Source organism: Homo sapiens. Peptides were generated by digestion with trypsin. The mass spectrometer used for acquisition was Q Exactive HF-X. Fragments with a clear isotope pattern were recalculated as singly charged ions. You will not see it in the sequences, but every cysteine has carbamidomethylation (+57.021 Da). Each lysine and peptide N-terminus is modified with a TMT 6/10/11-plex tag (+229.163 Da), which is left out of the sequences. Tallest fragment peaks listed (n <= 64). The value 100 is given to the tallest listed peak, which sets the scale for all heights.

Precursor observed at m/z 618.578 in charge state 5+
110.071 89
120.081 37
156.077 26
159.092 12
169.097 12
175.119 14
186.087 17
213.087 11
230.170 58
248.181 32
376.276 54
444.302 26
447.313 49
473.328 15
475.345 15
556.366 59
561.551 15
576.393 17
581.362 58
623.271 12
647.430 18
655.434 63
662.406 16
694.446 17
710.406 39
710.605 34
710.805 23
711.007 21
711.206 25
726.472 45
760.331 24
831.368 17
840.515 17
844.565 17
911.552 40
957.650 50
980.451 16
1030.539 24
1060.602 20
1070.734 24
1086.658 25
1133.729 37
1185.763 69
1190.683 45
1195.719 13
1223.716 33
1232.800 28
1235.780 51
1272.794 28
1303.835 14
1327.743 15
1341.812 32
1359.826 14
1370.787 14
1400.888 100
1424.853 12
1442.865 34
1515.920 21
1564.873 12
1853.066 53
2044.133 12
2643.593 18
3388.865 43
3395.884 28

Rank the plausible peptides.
{"KGSLLIDSSTIDPAVSKELAK": 0.99}

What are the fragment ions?
376.276 -> y1; 447.313 -> y2; 1133.729 -> y6; 1232.800 -> y7; 1303.835 -> y8; 1400.888 -> y9; 1515.920 -> y10; 844.565 -> b4; 957.650 -> b5; 1070.734 -> b6; 1185.763 -> b7; 1272.794 -> b8; 1359.826 -> b9; 1341.812 -> b9-H2O; 1442.865 -> b10-H2O; 230.170 -> intact tag

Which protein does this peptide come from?
3-hydroxyisobutyrate dehydrogenase, mitochondrial (HIBADH, P31937), residues 125 to 145.